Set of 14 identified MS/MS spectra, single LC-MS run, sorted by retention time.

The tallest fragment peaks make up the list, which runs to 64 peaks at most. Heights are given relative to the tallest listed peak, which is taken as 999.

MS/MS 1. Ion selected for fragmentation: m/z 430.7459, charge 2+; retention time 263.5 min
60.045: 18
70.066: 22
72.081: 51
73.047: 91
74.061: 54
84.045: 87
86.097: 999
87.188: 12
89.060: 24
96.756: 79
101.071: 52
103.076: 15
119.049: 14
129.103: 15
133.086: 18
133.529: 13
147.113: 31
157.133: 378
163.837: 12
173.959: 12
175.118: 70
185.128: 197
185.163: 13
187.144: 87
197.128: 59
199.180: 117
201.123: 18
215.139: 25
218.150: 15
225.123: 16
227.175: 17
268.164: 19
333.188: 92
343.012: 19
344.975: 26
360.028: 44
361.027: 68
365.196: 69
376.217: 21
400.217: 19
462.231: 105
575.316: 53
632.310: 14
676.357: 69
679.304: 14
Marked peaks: 74.061 (T immonium), 84.045 (E-H2O immonium), 86.097 (L/I immonium), 157.133 (a2), 175.118 (y1), 185.128 (b2), 187.144 (TL-CO internal), 197.128 (TL-H2O internal), 215.139 (TL internal), 268.164 (b3-H2O), 333.188 (y3), 365.196 (y7-H2O 2+), 462.231 (y4), 575.316 (y5), 676.357 (y6)
Peptide: LATLEGTR (very high)

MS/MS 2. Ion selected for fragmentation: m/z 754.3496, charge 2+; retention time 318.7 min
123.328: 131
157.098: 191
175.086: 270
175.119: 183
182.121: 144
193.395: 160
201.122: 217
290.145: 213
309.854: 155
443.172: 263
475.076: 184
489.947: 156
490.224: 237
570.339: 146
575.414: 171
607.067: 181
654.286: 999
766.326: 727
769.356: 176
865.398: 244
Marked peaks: 175.119 (y1), 201.122 (b2), 290.145 (y2), 443.172 (PSEE internal), 490.224 (y4), 654.286 (y11 2+), 766.326 (y6), 865.398 (y7)
Peptide: LSPSEEVFEAEDR (very high)

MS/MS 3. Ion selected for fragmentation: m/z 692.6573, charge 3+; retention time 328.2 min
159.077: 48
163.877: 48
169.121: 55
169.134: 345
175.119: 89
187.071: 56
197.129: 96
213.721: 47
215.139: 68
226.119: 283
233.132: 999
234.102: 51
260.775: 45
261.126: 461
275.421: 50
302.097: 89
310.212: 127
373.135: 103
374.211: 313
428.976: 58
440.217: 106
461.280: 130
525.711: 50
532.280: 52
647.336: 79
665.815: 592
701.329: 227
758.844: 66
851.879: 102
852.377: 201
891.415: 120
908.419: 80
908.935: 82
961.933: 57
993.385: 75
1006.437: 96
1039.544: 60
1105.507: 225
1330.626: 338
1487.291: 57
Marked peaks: 159.077 (GE-CO internal), 175.119 (y1), 187.071 (GE internal), 197.129 (b2-CH4SO), 226.119 (PQ internal), 233.132 (a2), 261.126 (b2), 302.097 (GED internal), 310.212 (b3-CH4SO), 373.135 (GEDA internal), 374.211 (b3), 461.280 (y4), 665.815 (y12 2+), 701.329 (y13 2+), 758.844 (y14 2+), 851.879 (y16 2+), 852.377 (y16 2+ M+1), 891.415 (y8), 908.419 (y17 2+), 1006.437 (y9), 1105.507 (y10), 1330.626 (y12)
Peptide: M[+15.9949]LLGEDAPQVDDEGEGKTR (very high)

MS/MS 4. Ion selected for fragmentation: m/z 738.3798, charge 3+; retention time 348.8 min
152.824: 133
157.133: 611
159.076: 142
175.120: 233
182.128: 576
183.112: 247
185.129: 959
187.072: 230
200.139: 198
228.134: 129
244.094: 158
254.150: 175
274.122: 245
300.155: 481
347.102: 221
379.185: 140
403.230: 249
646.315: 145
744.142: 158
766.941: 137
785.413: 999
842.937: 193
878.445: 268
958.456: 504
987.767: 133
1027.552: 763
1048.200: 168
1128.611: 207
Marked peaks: 157.133 (a2), 159.076 (AD-CO internal), 175.120 (y1), 185.129 (b2), 187.072 (AD internal), 274.122 (LC[+57.0215] internal), 347.102 (C[+57.0215]AD internal), 785.413 (y14 2+), 842.937 (y15 2+), 878.445 (y16 2+), 958.456 (y17 2+), 1027.552 (y8), 1128.611 (y9)
Peptide: IALC[+57.0215]ADPSSGLTPEQKELQR (high)

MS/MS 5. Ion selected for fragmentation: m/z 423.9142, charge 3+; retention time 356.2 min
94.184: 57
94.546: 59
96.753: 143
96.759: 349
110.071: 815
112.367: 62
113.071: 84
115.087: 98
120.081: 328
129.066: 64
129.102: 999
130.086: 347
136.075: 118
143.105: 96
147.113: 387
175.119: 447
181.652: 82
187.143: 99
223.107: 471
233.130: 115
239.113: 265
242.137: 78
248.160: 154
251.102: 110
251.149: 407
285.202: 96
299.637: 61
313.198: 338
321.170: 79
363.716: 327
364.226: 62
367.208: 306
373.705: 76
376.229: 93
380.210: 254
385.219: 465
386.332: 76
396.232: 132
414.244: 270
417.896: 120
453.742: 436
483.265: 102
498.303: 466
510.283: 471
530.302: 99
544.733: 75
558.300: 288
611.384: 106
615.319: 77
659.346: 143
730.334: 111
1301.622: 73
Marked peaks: 110.071 (H immonium), 129.102 (y1-H2O), 130.086 (y1-NH3), 147.113 (y1), 239.113 (HT internal), 242.137 (b5-H2O 2+), 248.160 (y2), 251.149 (IH internal), 285.202 (a3), 313.198 (b3), 321.170 (b7-H2O 2+), 367.208 (y3-H2O), 376.229 (y7-H2O 2+), 385.219 (y3), 396.232 (b4-H2O), 414.244 (b4), 483.265 (b5-H2O), 498.303 (y4), 530.302 (a6), 558.300 (b6), 611.384 (y5), 659.346 (b7)
Peptide: RGVTSGTLIHTK (very high)

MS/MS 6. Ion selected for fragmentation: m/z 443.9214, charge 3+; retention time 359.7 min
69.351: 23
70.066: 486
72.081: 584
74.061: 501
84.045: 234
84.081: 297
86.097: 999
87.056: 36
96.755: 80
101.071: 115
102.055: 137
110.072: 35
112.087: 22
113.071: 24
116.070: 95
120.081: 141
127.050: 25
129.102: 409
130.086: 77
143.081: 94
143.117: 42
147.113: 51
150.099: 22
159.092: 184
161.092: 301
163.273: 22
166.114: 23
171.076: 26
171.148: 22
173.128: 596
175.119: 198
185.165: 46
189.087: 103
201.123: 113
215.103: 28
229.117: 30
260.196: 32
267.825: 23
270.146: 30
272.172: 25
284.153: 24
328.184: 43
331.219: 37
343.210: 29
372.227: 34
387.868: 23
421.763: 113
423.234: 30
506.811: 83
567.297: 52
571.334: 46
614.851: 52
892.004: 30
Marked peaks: 72.081 (V immonium), 74.061 (a1), 84.045 (E-H2O immonium), 86.097 (L/I immonium), 102.055 (E immonium), 112.087 (R-NH3 immonium), 161.092 (a2), 166.114 (y2 2+), 171.076 (b2-H2O), 175.119 (y1), 189.087 (b2), 201.123 (VE-CO internal), 229.117 (VE internal), 331.219 (y2), 372.227 (y6 2+), 421.763 (y7 2+), 506.811 (y9 2+), 571.334 (y10 2+), 614.851 (y11 2+)
Peptide: TSEGIVLAVERR (very high)

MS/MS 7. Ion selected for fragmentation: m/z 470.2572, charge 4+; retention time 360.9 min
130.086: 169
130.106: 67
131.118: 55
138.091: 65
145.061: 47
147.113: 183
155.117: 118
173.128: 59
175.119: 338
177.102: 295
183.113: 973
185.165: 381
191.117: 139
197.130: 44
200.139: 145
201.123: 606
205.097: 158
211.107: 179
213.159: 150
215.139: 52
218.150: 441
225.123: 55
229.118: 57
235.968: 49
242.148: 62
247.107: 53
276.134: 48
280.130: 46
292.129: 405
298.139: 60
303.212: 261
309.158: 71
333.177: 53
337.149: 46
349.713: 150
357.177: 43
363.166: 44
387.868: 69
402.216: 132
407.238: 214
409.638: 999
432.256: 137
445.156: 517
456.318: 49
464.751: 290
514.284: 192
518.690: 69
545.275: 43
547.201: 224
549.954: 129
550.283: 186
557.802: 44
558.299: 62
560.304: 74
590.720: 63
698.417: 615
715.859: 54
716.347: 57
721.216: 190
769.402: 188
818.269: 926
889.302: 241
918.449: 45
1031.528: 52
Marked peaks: 130.086 (y1-NH3), 147.113 (y1), 185.165 (a2), 200.139 (y2-H2O), 201.123 (y2-NH3), 213.159 (b2), 218.150 (y2), 333.177 (y3), 402.216 (y7 2+), 560.304 (y5), 769.402 (y14 2+), 918.449 (y8), 1031.528 (y9)
Peptide: VLQSGPHKLDDKNIDAK (very high)

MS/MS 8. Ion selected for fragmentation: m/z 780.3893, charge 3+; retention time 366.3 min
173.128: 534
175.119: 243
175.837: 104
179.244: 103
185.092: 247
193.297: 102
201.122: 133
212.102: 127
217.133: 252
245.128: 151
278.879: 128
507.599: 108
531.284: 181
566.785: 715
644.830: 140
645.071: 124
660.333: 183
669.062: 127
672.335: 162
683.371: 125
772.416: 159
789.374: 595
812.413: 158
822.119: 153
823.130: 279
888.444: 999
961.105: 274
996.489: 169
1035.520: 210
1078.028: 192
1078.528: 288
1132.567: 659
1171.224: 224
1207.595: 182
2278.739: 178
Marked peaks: 175.119 (y1), 185.092 (b2), 212.102 (PN internal), 217.133 (PF-CO internal), 245.128 (PF internal), 531.284 (y4), 566.785 (y9 2+), 660.333 (y5), 672.335 (y11 2+), 683.371 (PSQEKI internal), 789.374 (y6), 888.444 (y7), 996.489 (b9), 1035.520 (y8), 1078.028 (y18 2+), 1078.528 (y18 2+ M+1), 1132.567 (y9), 1207.595 (b11)
Peptide: SPPSQEKIEPNPFVEEENLR (high)

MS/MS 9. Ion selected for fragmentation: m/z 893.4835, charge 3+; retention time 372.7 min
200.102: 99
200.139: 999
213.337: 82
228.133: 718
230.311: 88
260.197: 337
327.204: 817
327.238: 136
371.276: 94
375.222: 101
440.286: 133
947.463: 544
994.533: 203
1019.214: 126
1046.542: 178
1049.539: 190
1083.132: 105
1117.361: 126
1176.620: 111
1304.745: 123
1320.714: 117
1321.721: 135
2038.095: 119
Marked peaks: 200.102 (AQ internal), 200.139 (a2), 228.133 (b2), 260.197 (y2), 327.204 (b3), 375.222 (y3), 440.286 (b4), 947.463 (y8), 1046.542 (y9), 1176.620 (y22 2+), 1320.714 (b13), 1321.721 (b13 M+1)
Peptide: NIVIAAPKPSQSNIAQVSQDEIDLK (high)

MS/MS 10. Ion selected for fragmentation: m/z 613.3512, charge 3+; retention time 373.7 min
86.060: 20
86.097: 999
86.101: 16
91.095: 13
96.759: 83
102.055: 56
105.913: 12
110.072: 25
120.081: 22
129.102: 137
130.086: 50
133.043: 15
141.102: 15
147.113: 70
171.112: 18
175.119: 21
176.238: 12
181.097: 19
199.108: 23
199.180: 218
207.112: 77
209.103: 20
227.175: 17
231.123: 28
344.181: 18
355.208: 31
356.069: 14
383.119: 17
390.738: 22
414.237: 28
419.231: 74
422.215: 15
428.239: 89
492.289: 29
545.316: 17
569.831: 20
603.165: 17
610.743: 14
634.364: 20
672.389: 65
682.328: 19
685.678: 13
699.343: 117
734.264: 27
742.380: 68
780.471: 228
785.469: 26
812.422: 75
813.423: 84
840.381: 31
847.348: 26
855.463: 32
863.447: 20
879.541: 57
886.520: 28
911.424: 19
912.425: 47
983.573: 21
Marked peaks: 86.060 (a1), 86.097 (L/I immonium), 102.055 (E immonium), 129.102 (y1-H2O), 130.086 (y1-NH3), 147.113 (y1), 171.112 (PT-CO internal), 181.097 (PT-H2O internal), 199.108 (PT internal), 419.231 (b7-H2O 2+), 428.239 (b7 2+), 492.289 (y9 2+), 672.389 (y6), 742.380 (b6), 785.469 (y7), 855.463 (b7), 886.520 (y8), 983.573 (y9)
Peptide: [+42.0106]-ATRNEKLPTLPESVLK (high)
Likely co-fragmented peptide: ILDDC[+57.0215]TEIVPSLKHAK (3+, m/z 613.66): 227.175 (b2), 355.208 (y3), 780.471 (y7), 847.348 (b7), 879.541 (y8)

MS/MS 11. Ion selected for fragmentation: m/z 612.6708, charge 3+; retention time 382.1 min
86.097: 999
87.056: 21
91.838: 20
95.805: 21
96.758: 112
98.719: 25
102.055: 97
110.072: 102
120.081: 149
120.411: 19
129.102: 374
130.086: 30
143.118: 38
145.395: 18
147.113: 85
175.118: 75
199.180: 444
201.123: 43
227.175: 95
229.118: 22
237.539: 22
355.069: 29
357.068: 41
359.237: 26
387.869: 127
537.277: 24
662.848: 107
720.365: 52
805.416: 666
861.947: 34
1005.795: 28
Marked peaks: 86.097 (L/I immonium), 102.055 (E immonium), 110.072 (H immonium), 175.118 (y1), 199.180 (a2), 201.123 (LD-CO internal), 227.175 (b2), 229.118 (LD internal), 359.237 (y3), 537.277 (y14 3+), 662.848 (y11 2+), 720.365 (y12 2+), 805.416 (y14 2+)
Peptide: LIGLDIHRETEAEIAR (high)

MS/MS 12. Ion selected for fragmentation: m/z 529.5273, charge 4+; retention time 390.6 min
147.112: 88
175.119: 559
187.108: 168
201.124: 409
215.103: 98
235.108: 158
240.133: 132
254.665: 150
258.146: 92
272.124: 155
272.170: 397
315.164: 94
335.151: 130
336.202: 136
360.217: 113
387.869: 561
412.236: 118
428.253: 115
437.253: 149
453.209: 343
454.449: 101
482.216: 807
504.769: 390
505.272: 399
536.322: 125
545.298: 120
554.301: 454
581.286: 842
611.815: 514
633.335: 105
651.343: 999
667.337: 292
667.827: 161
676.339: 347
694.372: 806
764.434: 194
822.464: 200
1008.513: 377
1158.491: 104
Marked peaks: 175.119 (y1), 187.108 (VD-CO internal), 201.124 (TV internal), 215.103 (VD internal), 240.133 (EK-H2O internal), 258.146 (EK internal), 272.124 (DVG internal), 315.164 (GEK internal), 335.151 (y2), 336.202 (b3), 428.253 (GEKL internal), 437.253 (b4), 453.209 (HTVD internal), 482.216 (y3), 504.769 (y8 2+), 505.272 (y8 2+ M+1), 536.322 (b5), 545.298 (b15 3+), 554.301 (y9 2+), 581.286 (y4), 611.815 (y10 2+), 633.335 (b6-H2O), 651.343 (b6), 667.337 (y11-H2O 2+), 667.827 (y11-NH3 2+), 676.339 (y11 2+), 694.372 (y5), 764.434 (b7), 822.464 (y6), 1008.513 (b9)
Peptide: VVHTVDIEDVGEKLVFC[+57.0215]R (very high)

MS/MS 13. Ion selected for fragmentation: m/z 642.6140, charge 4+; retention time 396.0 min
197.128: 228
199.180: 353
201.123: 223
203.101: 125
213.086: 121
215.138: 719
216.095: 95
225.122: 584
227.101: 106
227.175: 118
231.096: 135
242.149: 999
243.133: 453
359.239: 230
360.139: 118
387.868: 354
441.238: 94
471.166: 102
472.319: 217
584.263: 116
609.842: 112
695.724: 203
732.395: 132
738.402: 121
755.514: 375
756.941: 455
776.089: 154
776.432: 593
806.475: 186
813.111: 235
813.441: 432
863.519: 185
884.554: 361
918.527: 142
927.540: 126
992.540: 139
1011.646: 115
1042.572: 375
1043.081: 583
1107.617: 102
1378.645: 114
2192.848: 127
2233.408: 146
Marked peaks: 225.122 (b2-NH3), 242.149 (b2), 359.239 (y3), 360.139 (ETE internal), 472.319 (y4), 738.402 (y19 3+), 755.514 (y7), 756.941 (y13 2+), 776.089 (y20 3+), 806.475 (y14 2+), 884.554 (y8), 918.527 (y16-H2O 2+), 927.540 (y16 2+), 1042.572 (y18 2+), 1043.081 (y18 2+ M+1)
Peptide: IQLETEELVKEQDKELGILLAR (high)

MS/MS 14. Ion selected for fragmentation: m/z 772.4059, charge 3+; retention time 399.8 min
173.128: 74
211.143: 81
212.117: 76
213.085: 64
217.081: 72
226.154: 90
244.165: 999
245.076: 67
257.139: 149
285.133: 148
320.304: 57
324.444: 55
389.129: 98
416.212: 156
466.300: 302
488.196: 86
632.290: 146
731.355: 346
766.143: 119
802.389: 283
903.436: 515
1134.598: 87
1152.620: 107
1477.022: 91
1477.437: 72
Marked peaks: 211.143 (LP internal), 213.085 (DP internal), 217.081 (TD internal), 226.154 (y2-H2O), 244.165 (y2), 245.076 (DE internal), 389.129 (TDGD internal), 416.212 (y4), 466.300 (b4-H2O), 632.290 (y6), 731.355 (y7), 802.389 (y8), 903.436 (y9), 1134.598 (b10-H2O), 1152.620 (b10)
Peptide: ELKLPIVDEDFLTAVTDGDPK (high)

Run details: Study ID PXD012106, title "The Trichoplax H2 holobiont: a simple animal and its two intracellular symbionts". The sample is from Trichoplax sp. H2. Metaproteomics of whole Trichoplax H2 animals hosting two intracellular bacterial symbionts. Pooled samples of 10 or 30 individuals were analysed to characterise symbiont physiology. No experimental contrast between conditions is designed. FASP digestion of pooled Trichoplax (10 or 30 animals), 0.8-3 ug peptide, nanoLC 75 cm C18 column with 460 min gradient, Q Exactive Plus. Sample conditions: material: whole animals. Proteins were subjected to digestion with trypsin. The spectra were recorded with HCD fragmentation.